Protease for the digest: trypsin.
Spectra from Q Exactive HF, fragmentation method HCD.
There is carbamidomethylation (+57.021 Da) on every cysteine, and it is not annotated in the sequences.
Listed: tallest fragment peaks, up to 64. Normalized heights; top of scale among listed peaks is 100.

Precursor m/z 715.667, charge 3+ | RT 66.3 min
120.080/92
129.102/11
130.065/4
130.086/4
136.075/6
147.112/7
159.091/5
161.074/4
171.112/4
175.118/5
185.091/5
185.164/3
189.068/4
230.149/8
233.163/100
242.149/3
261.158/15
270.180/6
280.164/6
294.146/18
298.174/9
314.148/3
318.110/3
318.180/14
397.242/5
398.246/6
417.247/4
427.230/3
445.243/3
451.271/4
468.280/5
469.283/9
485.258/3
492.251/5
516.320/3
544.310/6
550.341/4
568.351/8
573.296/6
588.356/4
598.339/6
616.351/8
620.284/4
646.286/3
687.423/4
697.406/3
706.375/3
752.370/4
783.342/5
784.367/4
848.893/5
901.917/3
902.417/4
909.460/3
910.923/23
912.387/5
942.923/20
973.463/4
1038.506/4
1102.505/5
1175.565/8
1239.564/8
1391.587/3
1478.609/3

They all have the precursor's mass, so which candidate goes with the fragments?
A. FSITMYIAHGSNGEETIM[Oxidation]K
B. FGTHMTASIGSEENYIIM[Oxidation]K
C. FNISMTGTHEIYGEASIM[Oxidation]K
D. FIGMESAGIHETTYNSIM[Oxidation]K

Candidate D. Series b and y, matched ions: 3 for A, 2 for B, 2 for C and 11 for D.

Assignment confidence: 99%
Labelled peaks: 147.11 y(1)+, 294.15 y(2)+, 973.46 y(8)+, 1102.51 y(9)+, 1239.56 y(10)+, 620.28 y(10)++, 784.37 y(14)++, 848.89 y(15)++, 942.92 y(17)++, 261.16 b(2)+, 318.18 b(3)+, 129.10 y(1)-H2O+, 130.09 y(1)-NH3+, 230.15 y(2)-CH4SO+, 544.31 y(5)-CH4SO+, 909.46 y(8)-CH4SO+, 1038.51 y(9)-CH4SO+, 1175.57 y(10)-CH4SO+, 752.37 y(14)-CH4SO++, 910.92 y(17)-CH4SO++, 233.16 a(2)+, 161.07 internal GM-CO, 171.11 internal IG, 189.07 internal GM, 242.15 internal AGI, 318.11 internal GME, 120.08 F immonium, 136.08 Y immonium